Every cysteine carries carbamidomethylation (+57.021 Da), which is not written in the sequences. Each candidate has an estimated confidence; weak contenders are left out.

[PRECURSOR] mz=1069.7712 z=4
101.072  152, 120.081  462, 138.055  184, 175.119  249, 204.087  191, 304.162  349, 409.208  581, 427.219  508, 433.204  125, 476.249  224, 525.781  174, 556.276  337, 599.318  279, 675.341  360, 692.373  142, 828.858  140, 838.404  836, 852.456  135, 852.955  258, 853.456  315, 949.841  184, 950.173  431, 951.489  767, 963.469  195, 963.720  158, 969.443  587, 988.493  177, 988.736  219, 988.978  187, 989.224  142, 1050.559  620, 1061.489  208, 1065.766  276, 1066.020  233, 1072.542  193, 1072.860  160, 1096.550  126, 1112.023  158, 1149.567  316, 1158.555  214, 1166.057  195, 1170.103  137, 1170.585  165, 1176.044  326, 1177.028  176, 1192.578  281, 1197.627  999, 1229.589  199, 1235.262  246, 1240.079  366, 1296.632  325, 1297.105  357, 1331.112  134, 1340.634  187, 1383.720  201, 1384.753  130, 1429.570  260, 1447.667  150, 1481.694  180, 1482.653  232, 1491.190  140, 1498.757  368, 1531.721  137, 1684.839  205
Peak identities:
175.119  y1 +R
304.162  y2 +E
433.204  y3 +E
675.341  y5 +NK
838.404  y6 +Y
951.489  y7 +L
476.249  y7++
1050.559  y8 +V
525.781  y8++
1197.627  y9 +F
599.318  y9++
1383.720  y11 +SV
692.373  y11++
1498.757  y12 +D
1684.839  y14 +SV
1170.103  y20++
949.841  y25+++
427.219  b4
1429.570  b12
828.858  b14++ +AR
969.443  b17++ +PAL
1061.489  b19++ +PS
1112.023  b20++ +T
1176.044  b21++ +Q
1240.079  b22++ +Q
409.208  b4-H2O
556.276  b5-H2O
1331.112  b24-H2O++
1481.694  b27-H2O++
1531.721  b28-NH3++
101.072  immonium Q
120.081  immonium F
950.173  y25+++ isotope
Candidate: [Gln->pyro-Glu]-QTITFQECAHDDARPALPSTQQLSVDSVFVLYNKEER
Confidence in the match: 0.99
Mods: cyclisation to pyroglutamate on the N-terminus
Theoretical neutral mass: 4275.0543 Da
Explained intensity: 63%
Bonds covered: 19 of 36
Species: Mus musculus
Measured neutral mass: 4275.056 Da
Residues whose order the peaks leave open: Q1-T4, F5-D12, A13-R14, P15-L17, P18-S19, S24-V25, S27-V28, N33-K34

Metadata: Organism of origin: Mus musculus. Sample details: genotype: wild type; material: bladder; extract: integral membrane fraction (carbonate-extracted); time: adult. The peptides result from digestion with trypsin.